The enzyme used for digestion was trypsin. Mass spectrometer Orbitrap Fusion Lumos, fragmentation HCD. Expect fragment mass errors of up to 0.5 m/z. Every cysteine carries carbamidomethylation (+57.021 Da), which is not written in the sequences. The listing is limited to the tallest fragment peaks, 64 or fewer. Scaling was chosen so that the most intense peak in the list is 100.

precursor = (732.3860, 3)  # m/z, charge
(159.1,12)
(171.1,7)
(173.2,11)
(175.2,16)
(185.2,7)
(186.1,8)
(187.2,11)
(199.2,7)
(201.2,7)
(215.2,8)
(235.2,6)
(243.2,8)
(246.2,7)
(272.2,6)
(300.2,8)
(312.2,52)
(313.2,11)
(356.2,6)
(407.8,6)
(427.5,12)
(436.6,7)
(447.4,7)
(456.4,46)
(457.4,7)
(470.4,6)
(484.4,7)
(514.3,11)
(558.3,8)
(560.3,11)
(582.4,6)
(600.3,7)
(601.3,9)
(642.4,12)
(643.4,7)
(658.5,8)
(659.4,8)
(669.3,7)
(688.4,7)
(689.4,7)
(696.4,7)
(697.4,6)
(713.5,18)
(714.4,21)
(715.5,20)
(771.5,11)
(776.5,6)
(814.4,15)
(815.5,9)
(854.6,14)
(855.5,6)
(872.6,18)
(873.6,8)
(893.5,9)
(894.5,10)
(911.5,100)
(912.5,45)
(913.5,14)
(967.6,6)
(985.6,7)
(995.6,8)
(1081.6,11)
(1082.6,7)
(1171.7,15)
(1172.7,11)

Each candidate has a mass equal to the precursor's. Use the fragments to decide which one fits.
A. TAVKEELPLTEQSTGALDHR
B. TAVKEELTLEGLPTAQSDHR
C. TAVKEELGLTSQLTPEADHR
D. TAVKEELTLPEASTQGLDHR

TAVKEELTLEGLPTAQSDHR, choice B. Number of matched b and y ions: 9 for A, 19 for B, 7 for C and 13 for D.

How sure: 99%
Annotation:
m/z 911.5: y8
m/z 312.2: y2
m/z 456.4: y8^2+
m/z 912.5: y8 isotope
m/z 713.5: y6
m/z 872.6: b8
m/z 175.2: y1
m/z 814.4: y7
m/z 1171.7: b11
m/z 854.6: b8-18
m/z 642.4: y5
m/z 1172.7: b11 isotope
m/z 1081.6: y10
m/z 514.3: y4
m/z 173.2: b2
m/z 771.5: b7
m/z 894.5: y8-17
m/z 815.5: y7 isotope
m/z 893.5: y8-18
m/z 873.6: b8 isotope
m/z 658.5: b6
m/z 696.4: y6-17
m/z 985.6: b9
m/z 1082.6: y10 isotope
m/z 272.2: b3
m/z 407.8: y7^2+
m/z 967.6: b9-18